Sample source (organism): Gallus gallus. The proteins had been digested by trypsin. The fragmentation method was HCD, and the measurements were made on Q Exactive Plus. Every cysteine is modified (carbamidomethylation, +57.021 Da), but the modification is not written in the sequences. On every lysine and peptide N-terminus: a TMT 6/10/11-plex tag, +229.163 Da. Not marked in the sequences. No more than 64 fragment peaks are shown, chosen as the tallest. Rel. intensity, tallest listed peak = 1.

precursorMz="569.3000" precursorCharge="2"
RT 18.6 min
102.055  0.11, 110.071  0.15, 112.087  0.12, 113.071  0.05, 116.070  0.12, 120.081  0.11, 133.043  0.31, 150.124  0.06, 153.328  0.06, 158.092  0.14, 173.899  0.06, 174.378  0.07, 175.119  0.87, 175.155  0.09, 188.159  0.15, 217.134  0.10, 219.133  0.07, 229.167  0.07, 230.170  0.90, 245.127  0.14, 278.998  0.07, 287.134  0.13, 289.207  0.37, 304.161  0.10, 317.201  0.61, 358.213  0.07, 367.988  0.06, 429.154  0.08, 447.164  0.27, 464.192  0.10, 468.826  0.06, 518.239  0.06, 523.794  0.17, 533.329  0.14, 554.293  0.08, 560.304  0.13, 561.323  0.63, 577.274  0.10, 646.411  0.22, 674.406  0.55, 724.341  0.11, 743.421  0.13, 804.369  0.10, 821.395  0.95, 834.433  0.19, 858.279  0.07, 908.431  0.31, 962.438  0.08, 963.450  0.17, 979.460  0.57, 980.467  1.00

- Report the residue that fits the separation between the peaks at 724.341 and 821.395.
  Spacing 97.054 -> proline (P), residue mass 97.053.

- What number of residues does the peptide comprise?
  Residues: 7.

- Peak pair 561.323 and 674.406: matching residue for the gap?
  The interval measures 113.083 and matches leucine or isoleucine (L/I), residue mass 113.084.

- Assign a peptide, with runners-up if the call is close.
  SPFLCER (99%)

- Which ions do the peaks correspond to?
  y1: 175.119
y2: 304.161
y3: 464.192
y4: 577.274
y5: 724.341
y6: 821.395
b1: 317.201
b3: 561.323
b4: 674.406
b5: 834.433
y1-17: 158.092
y2-17: 287.134
y3-17: 447.164
y6-17: 804.369
a1: 289.207
a3: 533.329
a4: 646.411
PF-28 internal: 217.134
PF internal: 245.127
PFL internal: 358.213
PFLC internal: 518.239
immonium E: 102.055
immonium R-17: 112.087
immonium F: 120.081
immonium C(cam): 133.043
cleaved tag: 230.170

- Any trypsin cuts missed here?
  Missed sites: 0.

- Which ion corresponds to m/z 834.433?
  m/z 834.433 is assigned as b5, that is, the first 5 residues (SPFLC), charge 1+.

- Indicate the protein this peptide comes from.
  Thioredoxin domain-containing protein 9 (TXNDC9, A0A8V0YVE0), residues 130 to 136; it is shared, with other genes numbering 1.